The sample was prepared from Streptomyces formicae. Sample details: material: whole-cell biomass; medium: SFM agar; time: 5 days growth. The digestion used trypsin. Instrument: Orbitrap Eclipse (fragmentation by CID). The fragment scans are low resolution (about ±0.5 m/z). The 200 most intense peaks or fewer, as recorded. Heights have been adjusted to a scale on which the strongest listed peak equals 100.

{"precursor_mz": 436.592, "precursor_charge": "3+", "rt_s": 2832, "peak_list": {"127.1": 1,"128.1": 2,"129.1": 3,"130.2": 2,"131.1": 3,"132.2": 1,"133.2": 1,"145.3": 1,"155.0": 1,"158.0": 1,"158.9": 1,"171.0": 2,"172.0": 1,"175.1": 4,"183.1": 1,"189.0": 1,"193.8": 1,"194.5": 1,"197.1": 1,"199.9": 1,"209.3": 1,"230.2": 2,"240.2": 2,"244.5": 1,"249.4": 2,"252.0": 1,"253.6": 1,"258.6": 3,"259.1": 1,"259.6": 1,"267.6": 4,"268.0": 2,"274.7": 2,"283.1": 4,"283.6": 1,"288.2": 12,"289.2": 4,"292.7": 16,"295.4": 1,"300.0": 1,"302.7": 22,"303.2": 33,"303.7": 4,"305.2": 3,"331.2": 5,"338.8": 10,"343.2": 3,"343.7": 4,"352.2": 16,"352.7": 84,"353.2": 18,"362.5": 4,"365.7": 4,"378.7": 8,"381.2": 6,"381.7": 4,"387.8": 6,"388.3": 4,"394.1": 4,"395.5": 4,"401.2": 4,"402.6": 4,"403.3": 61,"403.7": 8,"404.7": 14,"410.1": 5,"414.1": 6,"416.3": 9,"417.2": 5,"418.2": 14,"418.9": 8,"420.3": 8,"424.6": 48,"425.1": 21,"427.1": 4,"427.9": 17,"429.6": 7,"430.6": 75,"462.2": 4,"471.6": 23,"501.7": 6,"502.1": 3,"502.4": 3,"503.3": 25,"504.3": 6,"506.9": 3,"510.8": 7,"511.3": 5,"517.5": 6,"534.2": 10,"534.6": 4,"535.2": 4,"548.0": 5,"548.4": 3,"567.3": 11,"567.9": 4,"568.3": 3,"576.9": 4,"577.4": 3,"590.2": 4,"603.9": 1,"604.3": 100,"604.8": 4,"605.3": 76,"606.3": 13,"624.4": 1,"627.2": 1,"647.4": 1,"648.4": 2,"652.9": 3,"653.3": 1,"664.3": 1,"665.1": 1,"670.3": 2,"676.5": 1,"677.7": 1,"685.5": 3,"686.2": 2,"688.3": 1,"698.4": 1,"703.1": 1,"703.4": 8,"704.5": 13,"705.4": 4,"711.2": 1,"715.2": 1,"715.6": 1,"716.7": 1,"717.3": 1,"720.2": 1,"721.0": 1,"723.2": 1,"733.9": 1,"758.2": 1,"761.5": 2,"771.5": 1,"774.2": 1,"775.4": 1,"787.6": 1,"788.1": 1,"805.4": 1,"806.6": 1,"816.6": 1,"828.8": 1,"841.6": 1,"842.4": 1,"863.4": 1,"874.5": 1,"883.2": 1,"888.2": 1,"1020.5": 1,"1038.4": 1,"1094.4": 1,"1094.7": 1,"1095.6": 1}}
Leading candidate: [TMTpro]-TQAVTSQIR
Estimated probability: 99%
Modified residues: a TMTpro tag on the N-terminus
Molecular formula: C49[13C]7H99N15[15N]2O18
Calculated mass: 1306.7530 Da
Bond coverage: 7 of 8
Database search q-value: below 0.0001
Protein match: Inositol-1-phosphate synthase (KY5_4044, A0A291QBR0)
Protein positions: 241-249
Order not shown by the fragments: T1-Q2
Fragment matches: 175.1 [y1], 288.2 [y2], 303.2 [y5^2], 352.2 [y6^2], 353.2 [b4^2], 387.8 [y7^2], 403.3 [b5^2], 416.3 [y3], 430.6 [precursor-H2O^3], 503.3 [y4], 504.3 [y4 iso1], 510.8 [b7^2], 534.2 [b2], 567.3 [b8^2], 577.4 [a3], 604.3 [y5], 703.4 [y6], 704.5 [b4], 705.4 [b4 iso1]